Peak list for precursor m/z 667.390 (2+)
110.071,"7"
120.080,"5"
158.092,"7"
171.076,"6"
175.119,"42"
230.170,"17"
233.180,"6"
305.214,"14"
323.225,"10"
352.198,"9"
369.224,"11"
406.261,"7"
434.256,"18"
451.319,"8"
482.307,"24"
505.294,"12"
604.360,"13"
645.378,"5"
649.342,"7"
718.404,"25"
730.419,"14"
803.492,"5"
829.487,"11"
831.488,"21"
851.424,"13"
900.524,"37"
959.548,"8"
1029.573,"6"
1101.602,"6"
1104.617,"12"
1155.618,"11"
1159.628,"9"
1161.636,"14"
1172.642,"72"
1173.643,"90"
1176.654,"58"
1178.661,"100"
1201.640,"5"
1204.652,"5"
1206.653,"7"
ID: [TMTpro]-EAVGGLQTVR
Confidence: near certain
Formula: C51[13C]7H101N15[15N]2O18
Monoisotopic mass: 1332.7686 Da
Explained intensity: 31%
Bond coverage: 7 of 9
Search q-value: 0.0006
From protein: Antigen peptide transporter 2 (TAP2, Q03519)
Fragment ions: {"y1-NH3": 158.092, "y1": 175.119, "intact tag": 305.214, "a1": 406.261, "b1": 434.256, "b2": 505.294, "b3": 604.360, "b5": 718.404, "y7": 730.419, "a6": 803.492, "y8": 829.487, "b6": 831.488, "y9": 900.524, "b7": 959.548}

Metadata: Organism: Homo sapiens. Digested with trypsin. Mass spectrometer: Orbitrap Exploris 480. Fragmentation method: HCD.